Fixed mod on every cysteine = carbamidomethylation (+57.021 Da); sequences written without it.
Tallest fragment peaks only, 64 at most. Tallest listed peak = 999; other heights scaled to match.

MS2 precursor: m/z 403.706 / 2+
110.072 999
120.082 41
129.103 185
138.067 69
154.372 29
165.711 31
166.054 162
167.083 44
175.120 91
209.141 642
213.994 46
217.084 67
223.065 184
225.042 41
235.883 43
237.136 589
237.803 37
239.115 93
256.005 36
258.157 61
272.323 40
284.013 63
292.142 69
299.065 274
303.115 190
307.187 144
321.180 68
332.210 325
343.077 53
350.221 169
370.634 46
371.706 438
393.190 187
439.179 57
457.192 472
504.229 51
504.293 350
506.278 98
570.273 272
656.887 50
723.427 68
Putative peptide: HVIPGHM(+15.99) [0.90]
Modified residues: oxidation on M7
Theoretical neutral mass: 805.3905 Da
Share of listed intensity explained: 74%
Backbone bonds with an ion: 4 of 6
Protein match: Protein tyrosine phosphatase domain-containing protein 1 (PTPDC1, A2A3K4)
Protein positions: 46-52
Taxon: Homo sapiens
Observed mass: 805.397 Da
Residues whose order the peaks leave open: H1-V2, P4-G5
Annotation: 166.054 -> y_1 +M(+15.99); 303.115 -> y_2 +H; 457.192 -> y_4 +PG; 570.273 -> y_5 +I; 237.136 -> b_2 +HV; 350.221 -> b_3 +I; 504.293 -> b_5 +PG; 321.180 -> b_6²⁺ +H; 239.115 -> y_2-CH4SO; 393.190 -> y_4-CH4SO; 439.179 -> y_4-H2O; 506.278 -> y_5-CH4SO; 332.210 -> b_3-H2O; 209.141 -> a_2; 371.706 -> precursor-CH4SO²⁺; 292.142 -> int. PGH; 110.072 -> H immonium

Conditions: Sample origin: Homo sapiens. Fragmented by HCD.